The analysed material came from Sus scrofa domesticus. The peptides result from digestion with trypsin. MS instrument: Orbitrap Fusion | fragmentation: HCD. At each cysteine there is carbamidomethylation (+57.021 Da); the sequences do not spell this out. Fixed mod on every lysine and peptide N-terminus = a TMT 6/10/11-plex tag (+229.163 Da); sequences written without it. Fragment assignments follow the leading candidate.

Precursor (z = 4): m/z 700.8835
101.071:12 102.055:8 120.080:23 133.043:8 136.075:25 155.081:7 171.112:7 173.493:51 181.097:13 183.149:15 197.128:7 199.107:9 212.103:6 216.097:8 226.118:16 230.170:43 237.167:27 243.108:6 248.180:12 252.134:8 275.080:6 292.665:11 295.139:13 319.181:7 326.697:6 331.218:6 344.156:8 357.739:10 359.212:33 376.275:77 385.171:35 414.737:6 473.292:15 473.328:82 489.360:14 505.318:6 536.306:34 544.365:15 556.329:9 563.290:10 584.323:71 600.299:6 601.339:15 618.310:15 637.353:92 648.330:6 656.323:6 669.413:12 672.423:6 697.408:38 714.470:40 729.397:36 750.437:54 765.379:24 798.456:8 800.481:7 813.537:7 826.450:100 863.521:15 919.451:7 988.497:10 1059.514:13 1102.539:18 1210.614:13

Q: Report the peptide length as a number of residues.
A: Length: 21 residues.

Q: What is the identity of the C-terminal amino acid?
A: It is lysine (K).

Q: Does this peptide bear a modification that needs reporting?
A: No modifications to list.

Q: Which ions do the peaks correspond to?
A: 376.275 = y1, 536.306 = y2, 637.353 = y3, 319.181 = y3++, 750.437 = y4, 863.521 = y5, 359.212 = b1, 584.323 = b3, 697.408 = b4, 826.450 = b5, 1210.614 = b9, 331.218 = a1, 556.329 = a3, 669.413 = a4, 798.456 = a5, 171.112 = internal GI, 181.097 = internal PT-H2O, 199.107 = internal PT, 216.097 = internal TN, 226.118 = internal PQ, 243.108 = internal NQ, 344.156 = internal TNQ, 385.171 = internal PTAD, 101.071 = imm Q, 102.055 = imm E, 133.043 = imm C(cam), 230.170 = intact tag

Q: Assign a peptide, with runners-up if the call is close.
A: {"EPQIEPTADLTGITNQLITCK": 0.99}
Further peaks fit a co-eluting peptide: ELEQVCNPIISGLYQGAGGPGAGGFGAQAPK (5+, m/z 701.17): 473.328 = y2, 544.365 = y3, 601.339 = b3, 672.423 = y4, 729.397 = b4, 800.481 = y6, 988.497 = b6, 1102.539 = b7